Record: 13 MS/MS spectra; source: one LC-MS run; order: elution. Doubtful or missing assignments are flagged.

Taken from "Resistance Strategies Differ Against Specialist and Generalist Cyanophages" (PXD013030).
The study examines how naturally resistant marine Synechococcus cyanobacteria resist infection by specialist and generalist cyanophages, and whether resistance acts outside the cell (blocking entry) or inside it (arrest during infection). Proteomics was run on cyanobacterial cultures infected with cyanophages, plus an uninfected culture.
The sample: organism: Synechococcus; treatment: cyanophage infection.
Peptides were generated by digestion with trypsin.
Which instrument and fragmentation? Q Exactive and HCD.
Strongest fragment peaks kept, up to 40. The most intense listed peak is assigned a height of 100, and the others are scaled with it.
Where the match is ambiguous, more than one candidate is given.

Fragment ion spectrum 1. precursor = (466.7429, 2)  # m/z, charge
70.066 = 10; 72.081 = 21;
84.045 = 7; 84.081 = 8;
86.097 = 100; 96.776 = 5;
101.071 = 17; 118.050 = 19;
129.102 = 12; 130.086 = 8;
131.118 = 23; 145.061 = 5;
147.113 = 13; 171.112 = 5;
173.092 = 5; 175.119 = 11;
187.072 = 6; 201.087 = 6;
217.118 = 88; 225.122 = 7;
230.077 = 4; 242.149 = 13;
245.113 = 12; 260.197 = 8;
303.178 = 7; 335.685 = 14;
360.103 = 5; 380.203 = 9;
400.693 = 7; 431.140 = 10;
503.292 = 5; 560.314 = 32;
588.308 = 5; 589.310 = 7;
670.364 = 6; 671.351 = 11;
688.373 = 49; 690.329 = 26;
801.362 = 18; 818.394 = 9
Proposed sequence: LQDDEALK with an M+1 precursor
Probability: 98%
Mods: none
Molecular formula: C39H66N10O16
Explained intensity: 42%
Backbone bonds with an ion: 4 of 7
Precursor neutral mass: 931.471 Da (M+1 peak)
Order not fixed by the main ion series: D3-A6
Labelled peaks:
86.097  imm. L/I
690.329  y6
801.362  y7-NH3
101.071  imm. Q
242.149  b2
147.113  y1
129.102  y1-H2O
431.140  int. DDEA
818.394  y7
260.197  y2
130.086  y1-NH3
84.081  imm. K-NH3
400.693  y7-H2O++
225.122  b2-NH3
84.045  imm. E-H2O
360.103  int. DDE

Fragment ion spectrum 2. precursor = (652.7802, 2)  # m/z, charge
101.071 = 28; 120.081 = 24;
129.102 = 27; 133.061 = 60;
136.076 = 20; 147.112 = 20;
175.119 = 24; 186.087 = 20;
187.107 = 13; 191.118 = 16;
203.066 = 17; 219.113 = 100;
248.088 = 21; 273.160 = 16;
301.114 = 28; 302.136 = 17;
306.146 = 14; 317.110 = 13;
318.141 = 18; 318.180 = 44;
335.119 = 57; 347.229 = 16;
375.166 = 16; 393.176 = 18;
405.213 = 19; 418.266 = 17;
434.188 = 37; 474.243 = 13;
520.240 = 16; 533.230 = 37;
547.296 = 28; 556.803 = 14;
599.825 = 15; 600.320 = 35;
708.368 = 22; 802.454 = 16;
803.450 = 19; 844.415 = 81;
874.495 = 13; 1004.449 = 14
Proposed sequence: ANDC[+57.0215]PTIGDS[+27.9949]AR
Probability: 35%
Precursor neutral mass: 1303.546 Da
Labelled peaks:
844.415  y8
533.230  y5
301.114  b3
175.119  y1
186.087  b2
1004.449  y9

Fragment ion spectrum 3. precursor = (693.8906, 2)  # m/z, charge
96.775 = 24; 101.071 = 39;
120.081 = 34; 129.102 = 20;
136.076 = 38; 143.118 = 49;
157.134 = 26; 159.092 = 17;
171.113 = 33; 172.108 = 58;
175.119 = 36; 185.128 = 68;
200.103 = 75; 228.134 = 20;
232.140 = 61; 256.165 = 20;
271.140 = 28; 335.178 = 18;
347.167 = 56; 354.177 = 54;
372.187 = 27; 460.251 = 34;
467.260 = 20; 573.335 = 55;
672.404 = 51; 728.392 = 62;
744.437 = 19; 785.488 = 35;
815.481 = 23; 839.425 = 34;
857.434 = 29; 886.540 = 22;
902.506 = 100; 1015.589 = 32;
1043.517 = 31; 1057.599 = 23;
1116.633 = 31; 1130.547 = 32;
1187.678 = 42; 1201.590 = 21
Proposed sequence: [+57.0215]-AAATISANASAIIR
Probability: 70%
Precursor neutral mass: 1385.767 Da
Labelled peaks:
902.506  y9
200.103  b2
172.108  a2
354.177  b4-H2O
1187.678  y12
101.071  a1
175.119  y1
1015.589  y10
1116.633  y11
271.140  b3
372.187  b4
815.481  y8
467.260  b5-H2O
744.437  y7

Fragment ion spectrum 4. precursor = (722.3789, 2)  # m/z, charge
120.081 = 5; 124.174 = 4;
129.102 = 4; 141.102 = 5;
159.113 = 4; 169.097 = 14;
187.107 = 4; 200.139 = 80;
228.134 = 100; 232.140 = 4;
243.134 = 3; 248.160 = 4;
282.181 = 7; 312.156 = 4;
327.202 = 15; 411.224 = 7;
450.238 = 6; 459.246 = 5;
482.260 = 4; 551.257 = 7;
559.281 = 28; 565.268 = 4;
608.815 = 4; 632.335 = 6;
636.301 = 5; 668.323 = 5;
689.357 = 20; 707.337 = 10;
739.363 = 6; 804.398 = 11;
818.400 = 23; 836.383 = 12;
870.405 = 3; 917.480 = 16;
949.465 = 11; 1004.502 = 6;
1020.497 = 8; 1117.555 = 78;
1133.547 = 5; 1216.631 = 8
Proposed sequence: no peptide assigned
Precursor neutral mass: 1442.743 Da

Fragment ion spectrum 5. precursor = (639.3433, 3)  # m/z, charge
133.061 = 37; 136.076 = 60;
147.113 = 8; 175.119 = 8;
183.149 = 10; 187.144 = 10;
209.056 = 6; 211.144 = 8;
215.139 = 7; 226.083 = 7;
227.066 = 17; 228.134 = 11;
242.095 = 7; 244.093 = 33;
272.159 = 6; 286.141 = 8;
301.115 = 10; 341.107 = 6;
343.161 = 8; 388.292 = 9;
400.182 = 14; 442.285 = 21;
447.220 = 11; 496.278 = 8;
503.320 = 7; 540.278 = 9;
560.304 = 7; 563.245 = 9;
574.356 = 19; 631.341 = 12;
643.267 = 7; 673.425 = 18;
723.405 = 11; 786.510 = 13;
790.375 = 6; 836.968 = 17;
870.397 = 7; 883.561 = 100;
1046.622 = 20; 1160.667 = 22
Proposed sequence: N[+0.9840]QGGLGDINYPLVADLKK
Probability: 80%
Competing matches: NQ[+0.9840]GGLGDINYPLVADLKK - 20%
Localization is not certain.
Precursor neutral mass: 1915.008 Da
Labelled peaks (best match):
883.561  y8
136.076  imm. Y
244.093  b2
1160.667  y10
442.285  y8++
1046.622  y9
574.356  y5
673.425  y6
836.968  y16++
227.066  b2-NH3
400.182  int. GDIN
786.510  y7
228.134  int. IN
723.405  y13++
301.115  b3
183.149  int. PL-CO
388.292  y3
343.161  int. DIN
286.141  int. LGD
147.113  y1
211.144  int. PL
496.278  int. PLVAD
643.267  b7
870.397  b9
226.083  b2-H2O
503.320  y4
341.107  b4-NH3

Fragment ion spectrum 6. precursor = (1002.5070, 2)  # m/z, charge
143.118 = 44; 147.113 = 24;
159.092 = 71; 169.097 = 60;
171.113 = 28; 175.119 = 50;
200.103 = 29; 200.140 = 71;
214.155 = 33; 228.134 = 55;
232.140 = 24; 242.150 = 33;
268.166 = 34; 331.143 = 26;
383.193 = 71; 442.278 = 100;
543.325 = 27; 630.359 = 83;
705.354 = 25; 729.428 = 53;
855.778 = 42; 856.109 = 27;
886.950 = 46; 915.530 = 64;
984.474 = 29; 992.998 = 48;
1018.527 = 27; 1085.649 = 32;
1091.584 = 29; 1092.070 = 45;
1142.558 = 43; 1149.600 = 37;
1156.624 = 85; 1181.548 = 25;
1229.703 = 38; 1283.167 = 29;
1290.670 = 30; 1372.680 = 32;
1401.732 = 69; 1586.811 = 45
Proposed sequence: MVWGQGDGSGLSVVSTPLGR with an M+1 precursor
Probability: 99%
Mods: none
Molecular formula: C86H139N25O28S
Explained intensity: 45%
Backbone bonds with an ion: 10 of 19
Precursor neutral mass: 2002.999 Da (M+1 peak)
Order not fixed by the main ion series: M1-V2, G4-Q5, G6-L11, S12-V13, P17-L18
Labelled peaks:
442.278  y4
630.359  y6
159.092  imm. W
1401.732  y15
915.530  y9
729.428  y7
175.119  y1
992.998  precursor-H2O++
886.950  y18++
1586.811  y17
143.118  int. GL-CO
268.166  int. PLG
171.113  int. GL
543.325  y5
232.140  y2

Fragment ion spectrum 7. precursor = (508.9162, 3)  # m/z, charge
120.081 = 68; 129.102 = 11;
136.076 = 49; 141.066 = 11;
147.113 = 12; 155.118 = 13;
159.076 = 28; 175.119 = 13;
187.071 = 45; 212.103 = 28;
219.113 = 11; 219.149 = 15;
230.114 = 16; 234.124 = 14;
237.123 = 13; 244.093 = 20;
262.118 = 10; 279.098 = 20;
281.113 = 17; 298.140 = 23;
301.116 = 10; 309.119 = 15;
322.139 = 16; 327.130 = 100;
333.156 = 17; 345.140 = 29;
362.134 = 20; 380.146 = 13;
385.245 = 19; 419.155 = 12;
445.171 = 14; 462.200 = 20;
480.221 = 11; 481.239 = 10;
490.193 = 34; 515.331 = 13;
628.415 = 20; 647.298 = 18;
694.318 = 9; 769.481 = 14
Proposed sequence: [+57.0215]-GFAFVDLANAADEK
Probability: 35%
Precursor neutral mass: 1523.727 Da
Labelled peaks:
120.081  imm. F
647.298  y6
333.156  b3
234.124  a2
147.113  y1
480.221  b4
129.102  y1-H2O
262.118  b2
694.318  b6

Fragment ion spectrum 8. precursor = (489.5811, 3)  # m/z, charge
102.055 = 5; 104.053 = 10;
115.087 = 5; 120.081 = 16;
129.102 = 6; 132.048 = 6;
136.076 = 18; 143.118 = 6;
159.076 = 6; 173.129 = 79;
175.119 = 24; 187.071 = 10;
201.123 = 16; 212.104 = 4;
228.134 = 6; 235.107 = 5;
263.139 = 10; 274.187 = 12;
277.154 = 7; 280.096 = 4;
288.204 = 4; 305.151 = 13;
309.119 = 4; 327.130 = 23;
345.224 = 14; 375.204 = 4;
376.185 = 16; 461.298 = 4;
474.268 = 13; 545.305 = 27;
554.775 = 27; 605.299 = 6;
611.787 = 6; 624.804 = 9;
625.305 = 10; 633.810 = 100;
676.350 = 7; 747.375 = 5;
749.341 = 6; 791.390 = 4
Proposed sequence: SLGTPLEAMAEAVR, carrying a sodium ion in place of a proton (+21.982 Da) at an undetermined site
Probability: 90%
Precursor neutral mass: 1465.721 Da
Labelled peaks:
633.810  y12++
173.129  a2
545.305  y5
554.775  y10++
175.119  y1
201.123  b2
345.224  y3
474.268  y4
274.187  y2
104.053  imm. M
625.305  y12-H2O++ iso1
624.804  y12-H2O++
676.350  y6
159.076  int. GT
605.299  y11++
102.055  imm. E
747.375  y7
791.390  b8

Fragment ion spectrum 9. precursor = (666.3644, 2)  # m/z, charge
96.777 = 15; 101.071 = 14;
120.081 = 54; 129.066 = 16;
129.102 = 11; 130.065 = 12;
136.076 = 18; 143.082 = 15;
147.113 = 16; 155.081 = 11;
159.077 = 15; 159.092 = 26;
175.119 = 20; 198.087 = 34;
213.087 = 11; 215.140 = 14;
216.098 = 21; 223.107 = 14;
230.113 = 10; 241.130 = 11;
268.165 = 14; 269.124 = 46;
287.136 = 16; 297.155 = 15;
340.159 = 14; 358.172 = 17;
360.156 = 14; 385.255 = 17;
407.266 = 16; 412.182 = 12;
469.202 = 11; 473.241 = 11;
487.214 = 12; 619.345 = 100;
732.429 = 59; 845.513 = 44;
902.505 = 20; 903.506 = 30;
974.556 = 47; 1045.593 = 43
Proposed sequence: GASAAEILPDFLK
Probability: 99%
Mods: none
Molecular formula: C61H98N14O19
Explained intensity: 73%
Backbone bonds with an ion: 9 of 12
Precursor neutral mass: 1330.714 Da
Specificity: one end was not made by the enzyme
Order not fixed by the main ion series: G1-A2, P9-D10, F11-L12
Labelled peaks:
619.345  y5
732.429  y6
120.081  imm. F
974.556  y8
269.124  b4-H2O
845.513  y7
1045.593  y9
198.087  b3-H2O
216.098  b3
358.172  b5
407.266  y3
147.113  y1
129.066  b2
287.136  b4
143.082  int. AA
159.077  int. AS
340.159  b5-H2O
360.156  int. PDF
101.071  a2
487.214  b6
473.241  int. LPDF
469.202  b6-H2O
129.102  y1-H2O
213.087  int. PD
230.113  int. ASA

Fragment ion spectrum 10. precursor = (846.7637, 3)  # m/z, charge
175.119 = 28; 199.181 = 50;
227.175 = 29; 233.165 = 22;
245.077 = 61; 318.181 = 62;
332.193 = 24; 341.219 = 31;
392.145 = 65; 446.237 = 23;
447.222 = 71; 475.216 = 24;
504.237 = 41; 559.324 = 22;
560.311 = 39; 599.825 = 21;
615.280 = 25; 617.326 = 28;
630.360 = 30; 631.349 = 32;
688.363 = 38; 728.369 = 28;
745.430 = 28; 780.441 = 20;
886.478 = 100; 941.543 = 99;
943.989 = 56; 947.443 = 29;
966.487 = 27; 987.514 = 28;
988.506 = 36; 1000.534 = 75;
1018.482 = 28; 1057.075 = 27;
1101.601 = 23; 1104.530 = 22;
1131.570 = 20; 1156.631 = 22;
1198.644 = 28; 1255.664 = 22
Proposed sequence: DEFVPLM[+15.9949]QEIYSQPVQESLIR with an M+1 precursor
Probability: 75%
Precursor neutral mass: 2537.269 Da (M+1 peak)
Labelled peaks:
941.543  y8
392.145  b3
245.077  b2
175.119  y1
728.369  int. PLM[+15.9949]QEI
615.280  int. PLM[+15.9949]QE
1156.631  y10

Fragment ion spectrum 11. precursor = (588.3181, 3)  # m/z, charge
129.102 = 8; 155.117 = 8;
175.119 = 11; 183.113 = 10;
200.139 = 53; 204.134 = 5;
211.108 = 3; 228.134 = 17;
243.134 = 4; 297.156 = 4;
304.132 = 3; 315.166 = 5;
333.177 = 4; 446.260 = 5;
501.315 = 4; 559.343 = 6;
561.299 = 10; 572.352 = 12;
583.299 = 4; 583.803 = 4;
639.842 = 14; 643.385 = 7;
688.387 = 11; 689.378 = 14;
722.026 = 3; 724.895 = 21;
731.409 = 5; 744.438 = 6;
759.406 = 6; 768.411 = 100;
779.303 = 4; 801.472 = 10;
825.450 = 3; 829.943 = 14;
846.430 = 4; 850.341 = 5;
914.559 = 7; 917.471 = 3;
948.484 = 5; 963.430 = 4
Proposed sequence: NLSAVLEAAGATAAQVVR, carrying a sodium ion in place of a proton (+21.982 Da) at an undetermined site
Probability: 90%
Precursor neutral mass: 1761.932 Da
Labelled peaks:
768.411  y16++
200.139  a2
724.895  y15++
228.134  b2
689.378  y14++
639.842  y13++
572.352  y5
175.119  y1
643.385  y6
759.406  y16-H2O++
744.438  y7
315.166  b3
948.484  b10
501.315  y4
583.803  y12++ iso1
583.299  y12++
297.156  b3-H2O
211.108  b2-NH3

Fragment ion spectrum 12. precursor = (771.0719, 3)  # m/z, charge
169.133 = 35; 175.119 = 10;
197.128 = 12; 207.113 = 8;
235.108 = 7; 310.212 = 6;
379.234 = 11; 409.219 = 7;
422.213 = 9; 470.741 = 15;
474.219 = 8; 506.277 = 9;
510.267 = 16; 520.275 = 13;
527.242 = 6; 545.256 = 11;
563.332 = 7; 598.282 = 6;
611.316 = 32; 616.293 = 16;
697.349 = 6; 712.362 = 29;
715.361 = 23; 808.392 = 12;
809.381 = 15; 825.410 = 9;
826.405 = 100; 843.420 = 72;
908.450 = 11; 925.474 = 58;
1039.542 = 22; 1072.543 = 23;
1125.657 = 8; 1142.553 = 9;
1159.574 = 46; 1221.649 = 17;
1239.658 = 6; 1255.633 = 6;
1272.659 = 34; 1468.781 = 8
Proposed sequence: AN[+0.9840]SSLAAVQPVLSFVNTTTSFR
Probability: 95%
Mods: deamidation on N2
Molecular formula: C102H163N27O34
Explained intensity: 91%
Backbone bonds with an ion: 15 of 21
Precursor neutral mass: 2310.194 Da
Order not fixed by the main ion series: A1-L5, P10-V11, S20-F21
Labelled peaks:
826.405  y7
843.420  b9
925.474  y8
1159.574  y10
169.133  int. PV-CO
1272.659  y11
611.316  y5
712.362  y6
715.361  b8
1072.543  y9
1039.542  b11
1221.649  b13-H2O
510.267  y4
616.293  b7
809.381  y7-NH3
197.128  int. PV
808.392  y7-H2O
545.256  b6
908.450  y8-NH3
175.119  y1
825.410  b9-H2O
1142.553  y10-NH3
474.219  b5
1468.781  y13
207.113  int. SF-CO
409.219  y3
235.108  int. SF
598.282  b7-H2O
697.349  b8-H2O
1239.658  b13
527.242  b6-H2O
1255.633  y11-NH3
310.212  int. PVL

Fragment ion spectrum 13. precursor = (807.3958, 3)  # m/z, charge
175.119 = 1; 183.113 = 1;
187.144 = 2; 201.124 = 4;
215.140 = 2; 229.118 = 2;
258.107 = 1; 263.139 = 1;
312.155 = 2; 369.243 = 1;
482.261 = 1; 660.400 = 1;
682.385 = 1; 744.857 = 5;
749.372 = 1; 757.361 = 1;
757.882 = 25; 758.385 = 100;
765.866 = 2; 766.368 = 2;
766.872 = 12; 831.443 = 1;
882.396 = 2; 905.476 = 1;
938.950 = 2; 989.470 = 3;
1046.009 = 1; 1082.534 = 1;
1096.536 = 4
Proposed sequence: EVTLTLTNTVEDGDEVTVAYTK with a sodium ion in place of a proton (+21.982 Da); the site is not settled
Probability: 40%
Precursor neutral mass: 2419.166 Da
Labelled peaks:
201.124  a2
1096.536  y20++
989.470  y18++
882.396  y16++
938.950  y17++
229.118  b2
312.155  b3-H2O
682.385  y6
482.261  y4
1082.534  y10
1046.009  y19++